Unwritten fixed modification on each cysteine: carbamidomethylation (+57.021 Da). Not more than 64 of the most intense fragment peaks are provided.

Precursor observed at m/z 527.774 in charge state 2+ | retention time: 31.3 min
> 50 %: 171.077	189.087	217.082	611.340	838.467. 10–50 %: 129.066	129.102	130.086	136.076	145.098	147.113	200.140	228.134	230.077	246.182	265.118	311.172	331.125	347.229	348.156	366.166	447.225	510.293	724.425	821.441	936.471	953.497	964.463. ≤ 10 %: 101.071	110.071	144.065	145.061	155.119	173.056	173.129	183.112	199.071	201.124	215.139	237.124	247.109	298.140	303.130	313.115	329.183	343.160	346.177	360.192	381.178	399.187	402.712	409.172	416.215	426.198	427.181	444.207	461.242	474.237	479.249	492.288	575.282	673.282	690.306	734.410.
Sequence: TDNITYTVK
Estimated confidence: very high, 99%
Formula: C46H75N11O17
Calculated mass: 1053.5342 Da
Matched intensity: 79%
Bonds covered: 8 of 8
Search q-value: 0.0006
Specificity: one end was not made by the enzyme
Residues the ladder does not order: none
What each peak is: 217.08 [b2] | 611.34 [y5] | 189.09 [a2] | 838.47 [y7] | 510.29 [y4] | 347.23 [y3] | 147.11 [y1] | 331.13 [b3] | 246.18 [y2] | 724.43 [y6] | 200.14 [int(NI-CO)] | 953.50 [y8] | 265.12 [int(TY)] | 348.16 [int(TYT-H2O)] | 230.08 [int(DN)] | 366.17 [int(TYT)] | 130.09 [y1-NH3] | 129.10 [y1-H2O] | 228.13 [int(NI)] | 936.47 [y8-NH3] | 136.08 [imm. Y] | 821.44 [y7-NH3] | 311.17 [int(NIT-H2O)] | 313.12 [b3-H2O] | 199.07 [b2-H2O] | 329.18 [int(NIT)] | 237.12 [int(TY-CO)] | 444.21 [b4] | 247.11 [int(TY-H2O)] | 427.18 [b4-NH3] | 173.13 [int(TV-CO)] | 303.13 [a3] | 416.22 [a4] | 426.20 [b4-H2O] | 343.16 [int(DNI)] | 215.14 [int(IT)] | 201.12 [int(TV)] | 183.11 [int(TV-H2O)] | 479.25 [int(ITYT)] | 690.31 [b6-H2O]

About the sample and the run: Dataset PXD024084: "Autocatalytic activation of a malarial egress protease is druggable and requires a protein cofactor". In terms of species, the sample is from Plasmodium falciparum 3D7. Recorded for this sample: material: schizonts (in human erythrocytes); extract: anti-HA immunoprecipitate, SDS-PAGE gel band; fraction: gel band I. The peptides come from proteins digested with trypsin. Peptides were fragmented with HCD and the spectra were recorded on Orbitrap Fusion Lumos.